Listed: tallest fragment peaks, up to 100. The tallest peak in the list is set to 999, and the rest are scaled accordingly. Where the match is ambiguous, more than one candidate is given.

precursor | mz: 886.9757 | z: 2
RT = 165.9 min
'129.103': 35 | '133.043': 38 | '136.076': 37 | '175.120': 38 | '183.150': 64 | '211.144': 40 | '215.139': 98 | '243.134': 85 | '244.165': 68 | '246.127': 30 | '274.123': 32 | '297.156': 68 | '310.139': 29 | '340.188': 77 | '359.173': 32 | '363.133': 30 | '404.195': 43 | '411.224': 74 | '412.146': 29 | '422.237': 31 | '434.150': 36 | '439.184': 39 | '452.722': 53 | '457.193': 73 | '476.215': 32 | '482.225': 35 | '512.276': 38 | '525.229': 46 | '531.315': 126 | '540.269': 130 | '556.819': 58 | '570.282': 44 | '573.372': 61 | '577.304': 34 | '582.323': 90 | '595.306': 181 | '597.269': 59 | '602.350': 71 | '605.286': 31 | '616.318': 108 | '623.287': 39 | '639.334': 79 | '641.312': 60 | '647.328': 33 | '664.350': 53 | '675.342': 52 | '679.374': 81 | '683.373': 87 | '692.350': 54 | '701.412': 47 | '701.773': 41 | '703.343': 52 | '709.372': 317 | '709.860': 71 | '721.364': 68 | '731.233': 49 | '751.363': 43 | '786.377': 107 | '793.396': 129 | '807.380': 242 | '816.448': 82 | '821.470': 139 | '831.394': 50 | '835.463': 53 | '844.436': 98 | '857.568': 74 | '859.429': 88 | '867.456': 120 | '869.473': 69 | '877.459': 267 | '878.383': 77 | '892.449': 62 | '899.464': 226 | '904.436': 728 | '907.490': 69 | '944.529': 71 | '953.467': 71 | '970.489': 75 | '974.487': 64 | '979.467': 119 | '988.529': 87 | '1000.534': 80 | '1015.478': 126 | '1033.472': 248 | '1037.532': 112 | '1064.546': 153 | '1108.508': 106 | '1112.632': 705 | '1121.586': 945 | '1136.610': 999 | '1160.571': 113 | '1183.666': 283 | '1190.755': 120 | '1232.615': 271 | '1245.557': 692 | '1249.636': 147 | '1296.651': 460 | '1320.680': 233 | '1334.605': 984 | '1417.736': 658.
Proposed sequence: EILPAQGGADLLSYTPK
How sure: near certain
Formula: C80H129N19O26
Theoretical neutral mass: 1771.9356 Da
Share of listed intensity explained: 26%
Cleavages seen: 9 of 16
Protein's organism: Toxoplasma gondii
Measured neutral mass: 1771.937 Da
Residues the ladder does not order: E1-I2, G8-D10, S13-T15, P16-K17
Interpreted peaks: 1121.586 (y11), 1417.736 (y14), 709.372 (y14^2), 1232.615 (y12-NH3), 1320.680 (y13), 595.306 (y5), 1064.546 (y10), 1249.636 (y12), 821.470 (y7), 616.318 (y12-H2O^2), 215.139 (a2), 243.134 (b2), 297.156 (int. PAQ), 244.165 (y2), 692.350 (b7-NH3), 136.076 (Imm-Y), 129.103 (y1-H2O), 577.304 (y5-H2O)

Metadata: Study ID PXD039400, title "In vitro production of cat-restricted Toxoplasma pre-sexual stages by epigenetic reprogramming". The study covers Homo sapiens and Toxoplasma gondii RH. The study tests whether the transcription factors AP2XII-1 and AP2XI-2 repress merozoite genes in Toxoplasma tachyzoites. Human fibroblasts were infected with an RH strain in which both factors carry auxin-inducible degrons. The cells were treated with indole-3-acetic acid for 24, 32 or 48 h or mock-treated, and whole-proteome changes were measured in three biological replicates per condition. Conditions of this sample: strain: RH AP2XII-1 mAID / AP2XI-2 mAID; material: infected human foreskin fibroblast cells; genotype: AP2XII-1 and AP2XI-2 conditional double knockdown (auxin-inducible degron); treatment: indole-3-acetic acid (AP2 depletion); time: 48 h; medium: DMEM with 10% fetal bovine serum. Proteins were cut into peptides with trypsin. MS/MS acquired on Q Exactive HF.